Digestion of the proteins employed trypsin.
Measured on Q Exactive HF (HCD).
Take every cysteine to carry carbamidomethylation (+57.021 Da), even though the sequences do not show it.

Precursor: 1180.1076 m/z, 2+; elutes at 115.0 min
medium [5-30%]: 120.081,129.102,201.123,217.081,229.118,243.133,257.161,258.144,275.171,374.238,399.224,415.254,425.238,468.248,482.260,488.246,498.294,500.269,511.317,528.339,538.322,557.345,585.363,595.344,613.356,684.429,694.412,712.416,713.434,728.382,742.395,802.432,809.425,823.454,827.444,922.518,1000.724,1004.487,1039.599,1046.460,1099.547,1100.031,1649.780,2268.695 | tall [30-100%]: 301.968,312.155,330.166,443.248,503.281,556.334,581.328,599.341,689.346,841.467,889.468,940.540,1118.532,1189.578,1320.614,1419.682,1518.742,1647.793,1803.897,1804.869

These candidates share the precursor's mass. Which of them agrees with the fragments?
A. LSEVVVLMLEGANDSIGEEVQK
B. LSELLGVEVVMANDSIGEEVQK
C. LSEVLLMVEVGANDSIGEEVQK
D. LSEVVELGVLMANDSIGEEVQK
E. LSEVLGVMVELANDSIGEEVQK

Candidate B: LSELLGVEVVMANDSIGEEVQK. For the b and y ions, the match counts are 11 for A, 23 for B, 11 for C, 14 for D and 12 for E.

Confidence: 99%
Peaks accounted for:
* 1320.614 = y12
* 330.166 = b3
* 443.248 = b4
* 1189.578 = y11
* 1647.793 = y15
* 689.346 = y6
* 1419.682 = y13
* 1118.532 = y10
* 1803.897 = y17
* 940.540 = b9
* 889.468 = y8
* 312.155 = b3-H2O
* 503.281 = y4
* 841.467 = b8
* 1518.742 = y14
* 556.334 = b5
* 712.416 = b7
* 425.238 = b4-H2O
* 613.356 = b6
* 374.238 = y3
* 528.339 = a5
* 275.171 = y2
* 258.144 = y2-NH3
* 1039.599 = b10
* 415.254 = a4
* 694.412 = b7-H2O
* 1004.487 = y9
* 201.123 = b2
* 595.344 = b6-H2O
* 922.518 = b9-H2O
* 823.454 = b8-H2O
* 243.133 = int(EL)
* 684.429 = a7
* 802.432 = y7
* 585.363 = a6
* 229.118 = int(VE)
* 399.224 = int(LGVE)
* 538.322 = b5-H2O
* 257.161 = y2-H2O
* 217.081 = int(SE)
* 129.102 = y1-H2O